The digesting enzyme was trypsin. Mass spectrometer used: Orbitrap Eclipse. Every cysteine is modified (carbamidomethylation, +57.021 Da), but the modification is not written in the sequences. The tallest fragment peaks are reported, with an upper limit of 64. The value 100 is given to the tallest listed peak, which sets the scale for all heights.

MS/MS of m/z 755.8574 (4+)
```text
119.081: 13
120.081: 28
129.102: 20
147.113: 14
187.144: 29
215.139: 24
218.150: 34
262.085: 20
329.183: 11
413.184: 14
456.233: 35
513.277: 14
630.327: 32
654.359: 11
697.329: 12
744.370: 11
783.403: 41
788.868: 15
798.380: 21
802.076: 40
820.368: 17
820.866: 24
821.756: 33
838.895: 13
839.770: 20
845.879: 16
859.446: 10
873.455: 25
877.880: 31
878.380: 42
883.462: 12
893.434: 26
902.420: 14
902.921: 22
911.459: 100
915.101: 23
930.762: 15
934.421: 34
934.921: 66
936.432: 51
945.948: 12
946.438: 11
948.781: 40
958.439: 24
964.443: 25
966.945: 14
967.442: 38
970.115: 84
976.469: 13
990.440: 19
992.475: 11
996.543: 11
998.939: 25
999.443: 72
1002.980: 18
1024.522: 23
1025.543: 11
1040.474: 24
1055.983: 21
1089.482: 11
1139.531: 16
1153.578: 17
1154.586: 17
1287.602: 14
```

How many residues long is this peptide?
It has 25 residues.

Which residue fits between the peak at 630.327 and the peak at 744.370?
The distance between the peaks is 114.043, which fits the residue mass of asparagine (N), 114.043.

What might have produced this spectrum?
- ITGRPEEQIELDTDRDNFM(ox)NPWEAK: 99%

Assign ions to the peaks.
120.081 immonium F | 129.102 y1-18 | 147.113 y1 | 187.144 a2 | 215.139 b2 | 218.150 y2 | 329.183 y3-18 | 413.184 internal PWE | 456.233 b8^2+ | 630.327 y5 | 654.359 b6 | 744.370 y6 | 783.403 b7 | 820.368 y13^2+ | 820.866 y13^2+ M+1 | 845.879 y14-64^2+ | 877.880 y14^2+ | 878.380 y14^2+ M+1 | 883.462 a8 | 902.420 y15-64^2+ | 902.921 y15-64^2+ M+1 | 911.459 b8 | 934.421 y15^2+ | 934.921 y15^2+ M+1 | 966.945 y16-64^2+ | 990.440 y16-17^2+ | 998.939 y16^2+ | 1153.578 b10 | 1154.586 b10 M+1